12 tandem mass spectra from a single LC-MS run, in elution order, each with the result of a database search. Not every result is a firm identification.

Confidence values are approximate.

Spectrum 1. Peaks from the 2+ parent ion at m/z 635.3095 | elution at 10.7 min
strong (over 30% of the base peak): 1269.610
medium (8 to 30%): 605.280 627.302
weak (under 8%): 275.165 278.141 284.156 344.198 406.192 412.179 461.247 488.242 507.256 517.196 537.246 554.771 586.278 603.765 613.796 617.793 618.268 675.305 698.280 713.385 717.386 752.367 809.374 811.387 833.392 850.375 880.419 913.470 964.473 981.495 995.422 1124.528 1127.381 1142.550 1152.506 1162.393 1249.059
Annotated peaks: y2 +QK at 275.165; y5 +DSQ at 605.280; y6 +F at 752.367; y7 +G at 809.374; y8 +A at 880.419; b4 at 461.247; b8-NH3 at 850.375; prec at 1269.610
ID: KNFAGFDSQQK
Conf.: 90%
Precursor error: -8.3 ppm
Cleavages seen: 5 of 10
Protein's organism: Periconia digitata
Precursor neutral mass: 1268.604 Da

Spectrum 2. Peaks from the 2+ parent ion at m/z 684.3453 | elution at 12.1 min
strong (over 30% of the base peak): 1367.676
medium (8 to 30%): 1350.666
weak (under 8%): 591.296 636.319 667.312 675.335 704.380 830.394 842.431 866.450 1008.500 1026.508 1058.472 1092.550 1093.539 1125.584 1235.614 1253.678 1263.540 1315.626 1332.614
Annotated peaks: y5 at 591.296; y6 +L at 704.380; y9 +GQH at 1026.508; y10 +V at 1125.584; y9-H2O at 1008.500; prec-H2O++ at 675.335
ID: NQVGQHLSLDEK
Conf.: 90%
Precursor error: -5.9 ppm
Cleavages seen: 4 of 11
Protein's organism: Periconia digitata
Precursor neutral mass: 1366.676 Da

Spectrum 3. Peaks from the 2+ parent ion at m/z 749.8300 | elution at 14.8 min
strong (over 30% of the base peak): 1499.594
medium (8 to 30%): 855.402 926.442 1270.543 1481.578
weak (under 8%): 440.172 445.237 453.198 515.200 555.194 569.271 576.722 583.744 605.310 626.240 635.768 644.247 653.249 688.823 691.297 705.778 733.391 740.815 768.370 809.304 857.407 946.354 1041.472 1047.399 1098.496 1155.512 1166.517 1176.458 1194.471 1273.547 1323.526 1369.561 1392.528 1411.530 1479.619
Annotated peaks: y5 at 605.310; y6 +Y at 768.370; y7 +S at 855.402; y8 +A at 926.442; y9 +D at 1041.472; y10 +G at 1098.496; y11 +G at 1155.512; y12 +D at 1270.543; y12++ at 635.768; b7 at 644.247; b5-H2O at 440.172; b6-H2O at 555.194; b7-H2O at 626.240; prec-H2O++ at 740.815
ID: EVDGGDASYEETVK
Conf.: 99%
Precursor error: -1.1 ppm
Cleavages seen: 8 of 13
Protein's organism: Periconia digitata
Precursor neutral mass: 1497.645 Da

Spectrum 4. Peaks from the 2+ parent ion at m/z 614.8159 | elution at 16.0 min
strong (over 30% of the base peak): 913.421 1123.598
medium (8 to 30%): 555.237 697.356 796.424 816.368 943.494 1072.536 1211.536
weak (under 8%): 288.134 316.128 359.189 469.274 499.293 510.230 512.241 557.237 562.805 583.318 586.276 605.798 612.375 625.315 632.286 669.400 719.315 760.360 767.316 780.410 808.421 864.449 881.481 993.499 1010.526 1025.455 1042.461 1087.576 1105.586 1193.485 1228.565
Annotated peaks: y4 at 469.274; y5 +N at 583.318; y6 +N at 697.356; y7 +V at 796.424; y8 +F at 943.494; y9 +E at 1072.536; b7 at 760.360
ID: GVEFVNNPPQK
Conf.: 99%
Precursor error: -6.1 ppm
Cleavages seen: 6 of 10
Protein's organism: Periconia digitata
Precursor neutral mass: 1227.617 Da

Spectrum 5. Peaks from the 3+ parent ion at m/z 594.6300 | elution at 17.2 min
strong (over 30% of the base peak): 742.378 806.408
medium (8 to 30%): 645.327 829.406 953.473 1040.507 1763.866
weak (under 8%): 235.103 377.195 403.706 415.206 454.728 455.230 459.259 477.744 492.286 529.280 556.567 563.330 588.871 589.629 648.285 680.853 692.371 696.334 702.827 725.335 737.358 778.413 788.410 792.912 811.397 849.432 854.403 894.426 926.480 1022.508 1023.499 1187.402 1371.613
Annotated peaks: y4 at 459.259; y6 +GE at 645.327; y7 +P at 742.378; y8 +S at 829.406; y8++ at 415.206; b5 at 492.286; b6 +A at 563.330; b7 +E at 692.371; b8 +N at 806.408; b8++ at 403.706; b9 +F at 953.473; b10 +S at 1040.507; y8-H2O at 811.397; b8-H2O at 788.410; b10-H2O at 1022.508; b10-NH3 at 1023.499; a8 at 778.413; int(FS) at 235.103
ID: VGHVVAENFSPGEQGVR
Conf.: 99%
Precursor error: -9.8 ppm
Cleavages seen: 8 of 16
Protein's organism: Periconia digitata
Precursor neutral mass: 1780.868 Da

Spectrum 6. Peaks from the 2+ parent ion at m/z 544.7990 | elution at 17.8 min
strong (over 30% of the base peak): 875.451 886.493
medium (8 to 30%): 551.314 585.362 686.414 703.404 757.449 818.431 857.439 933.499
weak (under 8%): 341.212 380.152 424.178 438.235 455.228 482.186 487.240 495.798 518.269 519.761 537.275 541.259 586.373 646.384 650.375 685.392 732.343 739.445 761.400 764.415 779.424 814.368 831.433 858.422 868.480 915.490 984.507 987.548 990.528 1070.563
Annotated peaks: y5 at 585.362; y6 +T at 686.414; y7 +A at 757.449; y8 +E at 886.493; y9 +T at 987.548; y7-H2O at 739.445; y8-H2O at 868.480
ID: TTEATPLLSR
Conf.: 99%
Precursor error: -3.6 ppm
Cleavages seen: 5 of 9
Protein's organism: Periconia digitata
Precursor neutral mass: 1087.583 Da

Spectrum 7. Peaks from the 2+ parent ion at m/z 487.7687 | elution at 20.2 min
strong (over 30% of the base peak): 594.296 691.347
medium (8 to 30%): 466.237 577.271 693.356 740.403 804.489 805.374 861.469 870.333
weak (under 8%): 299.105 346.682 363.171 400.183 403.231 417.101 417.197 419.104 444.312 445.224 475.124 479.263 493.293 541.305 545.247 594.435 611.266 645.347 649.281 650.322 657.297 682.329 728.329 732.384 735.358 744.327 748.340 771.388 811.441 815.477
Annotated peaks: y4 at 466.237; y5 +Q at 594.296; y6 +P at 691.347; y8 +GL at 861.469; y5-NH3 at 577.271; prec-NH3++ at 479.263
ID: LGLPQAGYR
Conf.: 95%
Precursor error: -12.0 ppm
Cleavages seen: 4 of 8
Protein's organism: Periconia digitata
Precursor neutral mass: 973.523 Da

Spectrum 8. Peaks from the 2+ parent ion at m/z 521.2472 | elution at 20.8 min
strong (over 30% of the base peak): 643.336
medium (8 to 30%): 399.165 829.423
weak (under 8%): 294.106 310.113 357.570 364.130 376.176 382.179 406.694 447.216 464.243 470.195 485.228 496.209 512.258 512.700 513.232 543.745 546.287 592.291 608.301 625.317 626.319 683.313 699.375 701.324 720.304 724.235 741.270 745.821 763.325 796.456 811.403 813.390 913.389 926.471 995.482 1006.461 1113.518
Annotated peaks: y3 +NDK at 376.176; y4 +A at 447.216; y5 +V at 546.287; y6 +P at 643.336; y7 +W at 829.423; y8 +P at 926.471; b3 +DPW at 399.165; y6-NH3 at 626.319; y7-H2O at 811.403; y7-NH3++ at 406.694; prec-H2O++ at 512.258
ID: DPWPVANDK
Conf.: 99%
Precursor error: -12.3 ppm
Cleavages seen: 6 of 8
Protein's organism: Periconia digitata
Precursor neutral mass: 1040.480 Da

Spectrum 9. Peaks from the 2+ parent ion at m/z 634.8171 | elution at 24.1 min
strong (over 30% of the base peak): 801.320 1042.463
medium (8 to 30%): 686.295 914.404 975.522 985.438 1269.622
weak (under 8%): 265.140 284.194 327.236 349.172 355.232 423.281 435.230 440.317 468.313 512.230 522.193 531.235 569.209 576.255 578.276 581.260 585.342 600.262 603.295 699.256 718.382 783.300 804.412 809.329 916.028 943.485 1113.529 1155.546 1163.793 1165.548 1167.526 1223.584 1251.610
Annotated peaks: y3 +DSK at 349.172; y8 at 914.404; y9 +A at 985.438; y10 +G at 1042.463; y11 +L at 1155.546; y11++ at 578.276; b3 +LLG at 284.194; b4 +A at 355.232
ID: LLGAGNEHQDSK
Conf.: 90%
Precursor error: +3.1 ppm
Cleavages seen: 5 of 11
Protein's organism: Periconia digitata
Precursor neutral mass: 1267.620 Da

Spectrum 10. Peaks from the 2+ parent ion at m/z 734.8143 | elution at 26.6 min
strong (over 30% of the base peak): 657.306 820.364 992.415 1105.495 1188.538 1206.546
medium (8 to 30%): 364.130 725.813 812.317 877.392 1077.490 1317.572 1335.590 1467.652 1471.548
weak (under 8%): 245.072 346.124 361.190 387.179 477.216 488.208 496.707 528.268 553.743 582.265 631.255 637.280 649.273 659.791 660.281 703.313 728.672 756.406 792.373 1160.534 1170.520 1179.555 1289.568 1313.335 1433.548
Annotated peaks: y3 +TED at 364.130; y4 +L at 477.216; y6 +GD at 649.273; y7 +Y at 812.317; b4 at 528.268; b5 +E at 657.306; b6 +Y at 820.364; b7 +G at 877.392; b8 +D at 992.415; b8++ at 496.707; b9 +L at 1105.495; b10 +T at 1206.546; b11 +E at 1335.590; y2-H2O at 245.072; y3-H2O at 346.124; y6-H2O at 631.255; b8-NH3++ at 488.208; b10-H2O at 1188.538; b11-H2O at 1317.572; b11-NH3++ at 659.791; a6 at 792.373; prec-H2O++ at 725.813
ID: RGQWEYGDLTED
Conf.: 99%
Precursor error: -8.6 ppm
Cleavages seen: 8 of 11
Protein's organism: Periconia digitata
Precursor neutral mass: 1467.614 Da

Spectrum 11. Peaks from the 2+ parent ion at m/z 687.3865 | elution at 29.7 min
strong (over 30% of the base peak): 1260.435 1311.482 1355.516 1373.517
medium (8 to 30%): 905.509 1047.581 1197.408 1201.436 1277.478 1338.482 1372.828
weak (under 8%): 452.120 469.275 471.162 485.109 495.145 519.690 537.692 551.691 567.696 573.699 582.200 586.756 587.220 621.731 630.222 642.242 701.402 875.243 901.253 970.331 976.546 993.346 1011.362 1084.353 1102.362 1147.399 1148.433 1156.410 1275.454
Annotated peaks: y9 at 905.509; y10 +A at 976.546; y11 +A at 1047.581; b6 at 469.275
ID: AAALAAGFPVSTAVK
Conf.: 60%
Close rivals: something unlisted (40%)
Precursor neutral mass: 1372.758 Da

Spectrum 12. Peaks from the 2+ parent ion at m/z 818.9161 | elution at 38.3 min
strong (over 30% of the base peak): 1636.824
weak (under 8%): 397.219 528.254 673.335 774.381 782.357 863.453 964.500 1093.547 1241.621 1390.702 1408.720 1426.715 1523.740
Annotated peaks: y7 at 863.453; y8 +T at 964.500; y9 +E at 1093.547; y11 +WF at 1426.715; y12 +P at 1523.740; b3 +LPW at 397.219; b5 +FE at 673.335; b6 +T at 774.381; prec at 1636.824
ID: LPWFETPITYDVR
Conf.: 99%
Precursor error: -7.4 ppm
Cleavages seen: 6 of 12
Protein's organism: Periconia digitata
Precursor neutral mass: 1635.818 Da

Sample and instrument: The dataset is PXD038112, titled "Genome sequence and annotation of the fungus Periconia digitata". Sample species: Periconia digitata. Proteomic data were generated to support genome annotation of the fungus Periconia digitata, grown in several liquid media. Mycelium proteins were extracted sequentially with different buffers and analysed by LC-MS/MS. Sample details: strain: Y3 (CNCM I-4278); material: mycelium. Proteolytic enzyme: trypsin. The measurements were made on timsTOF Pro.